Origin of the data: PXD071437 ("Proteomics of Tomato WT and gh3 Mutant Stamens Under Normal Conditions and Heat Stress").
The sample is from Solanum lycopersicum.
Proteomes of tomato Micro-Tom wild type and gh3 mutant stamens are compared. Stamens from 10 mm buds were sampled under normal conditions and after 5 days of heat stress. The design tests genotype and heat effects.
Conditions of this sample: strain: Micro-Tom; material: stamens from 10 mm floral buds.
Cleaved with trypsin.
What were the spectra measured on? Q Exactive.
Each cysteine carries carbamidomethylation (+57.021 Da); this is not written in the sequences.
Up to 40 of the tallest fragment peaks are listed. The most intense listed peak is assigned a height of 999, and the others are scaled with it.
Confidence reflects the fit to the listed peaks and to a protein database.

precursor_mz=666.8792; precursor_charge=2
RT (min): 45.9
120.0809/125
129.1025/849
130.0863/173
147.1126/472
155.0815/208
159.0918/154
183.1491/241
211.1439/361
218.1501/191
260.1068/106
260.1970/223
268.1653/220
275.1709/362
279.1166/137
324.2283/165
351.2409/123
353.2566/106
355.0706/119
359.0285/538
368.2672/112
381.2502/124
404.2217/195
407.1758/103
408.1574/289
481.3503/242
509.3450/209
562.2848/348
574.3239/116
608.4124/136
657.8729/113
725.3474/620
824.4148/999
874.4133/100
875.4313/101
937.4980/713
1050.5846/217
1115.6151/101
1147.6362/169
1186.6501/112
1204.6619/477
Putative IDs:
1. KGPLIVYGTEGAK: confident
Mass error: -0.8 ppm
Matched intensity: 76%
Bond coverage: 10 of 12
Residues whose order the peaks leave open: G8-E10
Interpreted peaks: 147.1126 [y1]; 218.1501 [y2]; 275.1709 [y3]; 562.2848 [y6]; 725.3474 [y7]; 824.4148 [y8]; 937.4980 [y9]; 1050.5846 [y10]; 1147.6362 [y11]; 574.3239 [y11++]; 1204.6619 [y12]; 509.3450 [b5]; 608.4124 [b6]; 1115.6151 [b11]; 1186.6501 [b12]; 129.1025 [y1-H2O]; 130.0863 [y1-NH3]; 481.3503 [a5]; 657.8729 [precursor-H2O++]; 155.0815 [int(GP)]; 183.1491 [int(PL-CO)]; 211.1439 [int(PL)]; 268.1653 [int(GPL)]; 324.2283 [int(PLI)]; 381.2502 [int(GPLI)]